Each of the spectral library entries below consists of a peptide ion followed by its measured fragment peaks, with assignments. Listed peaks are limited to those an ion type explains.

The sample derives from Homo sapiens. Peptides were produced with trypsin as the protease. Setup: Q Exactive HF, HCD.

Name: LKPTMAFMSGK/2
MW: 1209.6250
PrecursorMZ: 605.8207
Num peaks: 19
120.081 3 immonium F
129.103 100 y1-H2O
130.087 4 y1-NH3
147.113 6 y1
204.135 4 y2
242.186 6 b2
291.167 7 y3
312.138 3 int. PTM-H2O
330.147 2 int. PTM
401.185 6 int. PTMA
422.207 6 y4
485.230 6 y9++
548.255 4 int. PTMAF
569.277 7 y5
640.312 7 y6
771.354 10 y7
872.402 9 y8
951.441 2 y9-H2O
969.454 28 y9
Reliability: firm

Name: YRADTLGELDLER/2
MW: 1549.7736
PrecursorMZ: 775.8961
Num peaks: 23
136.076 33 immonium Y
158.093 11 y1-NH3
175.119 100 y1
187.145 13 int. TL-CO
215.140 11 int. TL
320.172 16 b2
417.246 95 y3
506.236 61 b4
645.357 20 y5
720.370 9 b6
766.894 22 precursor-H2O++
767.389 23 precursor-NH3++
831.423 29 y7
878.444 12 a8
906.435 27 b8
944.509 14 y8
1045.555 55 y9
1134.545 83 b10
1160.580 13 y10
1231.621 35 y11
1247.630 8 b11
1348.684 8 a12
1376.672 24 b12
Reliability: firm